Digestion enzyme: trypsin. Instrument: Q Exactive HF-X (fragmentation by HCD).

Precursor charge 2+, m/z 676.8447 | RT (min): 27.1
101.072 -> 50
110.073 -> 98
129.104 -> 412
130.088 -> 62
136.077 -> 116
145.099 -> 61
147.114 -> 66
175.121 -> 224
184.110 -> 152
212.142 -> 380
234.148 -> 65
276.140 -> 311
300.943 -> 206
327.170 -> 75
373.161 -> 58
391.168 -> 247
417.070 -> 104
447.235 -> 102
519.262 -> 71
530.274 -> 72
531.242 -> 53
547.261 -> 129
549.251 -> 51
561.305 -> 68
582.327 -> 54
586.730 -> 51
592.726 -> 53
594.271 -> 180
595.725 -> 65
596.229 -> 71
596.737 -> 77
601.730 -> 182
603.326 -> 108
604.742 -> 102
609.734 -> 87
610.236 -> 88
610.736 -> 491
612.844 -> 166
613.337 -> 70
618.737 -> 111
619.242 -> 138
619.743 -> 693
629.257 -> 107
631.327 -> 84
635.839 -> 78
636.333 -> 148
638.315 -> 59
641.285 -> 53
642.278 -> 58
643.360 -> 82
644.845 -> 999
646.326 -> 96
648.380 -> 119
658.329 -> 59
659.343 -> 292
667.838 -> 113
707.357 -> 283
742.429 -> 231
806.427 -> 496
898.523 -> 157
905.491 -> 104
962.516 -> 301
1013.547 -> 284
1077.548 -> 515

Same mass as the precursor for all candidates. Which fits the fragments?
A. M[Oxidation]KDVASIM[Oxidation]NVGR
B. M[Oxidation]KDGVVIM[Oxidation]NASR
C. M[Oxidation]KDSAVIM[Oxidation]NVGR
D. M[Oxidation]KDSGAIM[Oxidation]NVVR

B, namely M[Oxidation]KDGVVIM[Oxidation]NASR. b and y ions matched to peaks: 6 for A, 13 for B, 6 for C and 6 for D.

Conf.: 0.99
What each peak is: y1 (175.121), b2-CH4SO (212.142), b2 (276.140), b3-CH4SO (327.170), b3-H2O (373.161), b3 (391.168), y4 (447.235), a5 (519.262), y10-H2O++ (530.274), b5 (547.261), b6-CH4SO (582.327), y5 (594.271), y11++ (603.326), y6-CH4SO (643.360), p-CH4SO++ (644.845), b6 (646.326), p-H2O++ (667.838), y6 (707.357), y7-CH4SO (742.429), y7 (806.427), y9-CH4SO (898.523), y8 (905.491), y9 (962.516), y10-CH4SO (1013.547), y10 (1077.548)